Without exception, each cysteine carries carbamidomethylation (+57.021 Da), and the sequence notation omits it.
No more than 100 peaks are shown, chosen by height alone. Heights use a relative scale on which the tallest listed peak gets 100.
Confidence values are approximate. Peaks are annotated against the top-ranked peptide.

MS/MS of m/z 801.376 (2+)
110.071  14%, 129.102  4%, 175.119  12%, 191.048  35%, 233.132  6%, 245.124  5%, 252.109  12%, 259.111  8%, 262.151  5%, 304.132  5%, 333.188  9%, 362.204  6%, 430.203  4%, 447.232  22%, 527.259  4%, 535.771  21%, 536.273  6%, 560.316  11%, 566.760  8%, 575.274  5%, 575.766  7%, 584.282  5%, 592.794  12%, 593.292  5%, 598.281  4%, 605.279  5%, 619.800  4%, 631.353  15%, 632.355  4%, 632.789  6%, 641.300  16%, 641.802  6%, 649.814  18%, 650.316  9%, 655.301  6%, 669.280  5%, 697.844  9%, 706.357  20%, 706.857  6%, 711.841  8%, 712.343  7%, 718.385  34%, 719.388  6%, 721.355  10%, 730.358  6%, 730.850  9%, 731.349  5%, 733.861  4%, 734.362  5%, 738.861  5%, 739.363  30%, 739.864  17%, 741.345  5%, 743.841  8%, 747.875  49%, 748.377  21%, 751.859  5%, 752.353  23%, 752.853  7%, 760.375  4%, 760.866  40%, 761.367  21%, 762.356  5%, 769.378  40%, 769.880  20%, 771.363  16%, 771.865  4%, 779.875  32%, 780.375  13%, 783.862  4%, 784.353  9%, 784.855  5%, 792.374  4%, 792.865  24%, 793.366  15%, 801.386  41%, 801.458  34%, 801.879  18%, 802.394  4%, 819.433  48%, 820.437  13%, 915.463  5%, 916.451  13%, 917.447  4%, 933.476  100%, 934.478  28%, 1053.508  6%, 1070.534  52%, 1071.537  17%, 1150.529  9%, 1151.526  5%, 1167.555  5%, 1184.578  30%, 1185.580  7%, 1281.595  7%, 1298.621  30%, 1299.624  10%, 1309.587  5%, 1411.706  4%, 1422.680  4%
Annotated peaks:
y1	175.119
y2	262.151
y3	333.188
y4	447.232
y5	560.316
y6	631.353
y7	718.385
y8	819.433
y9	933.476
y10	1070.534
y10^2	535.771
y2-NH3	245.124
y4-NH3	430.203
y9-H2O	915.463
y9-NH3	916.451
y10-NH3	1053.508
y10-NH3^2	527.259
y11-H2O	1167.555
y11-H2O^2	584.282
parent-NH3^2	792.374
internal-HN	252.109
immonium H	110.071
y10^2 iso1	536.273
y6 iso1	632.355
y7 iso1	719.388
parent-NH3^2 iso1	792.865
parent-NH3^2 iso2	793.366
y8 iso1	820.437
y9-NH3 iso1	917.447
y9 iso1	934.478
y10 iso1	1071.537
Suggested sequence: [+42.0106]-M[+15.9949]IIN[+0.9840]HNTSAINASR picked at isotope +1
Reliability: strong, 90%
Mods: acetylation on the N-terminus, oxidation on M1 and deamidation on N4 | Elemental formula: C65H109N21O24S | Monoisotopic mass: 1599.7675 Da | Explained intensity: 38% | Stretches of unproven order: M1-N4

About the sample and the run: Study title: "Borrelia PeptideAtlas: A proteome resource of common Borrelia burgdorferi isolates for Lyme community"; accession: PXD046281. Biological source: Borreliella burgdorferi. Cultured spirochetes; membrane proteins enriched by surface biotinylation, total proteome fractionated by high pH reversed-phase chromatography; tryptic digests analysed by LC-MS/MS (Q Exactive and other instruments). Sample details: run type: fraction series; strain: B31-5A4; extract: total proteome, high pH reversed-phase fractionation; fraction: fraction 2.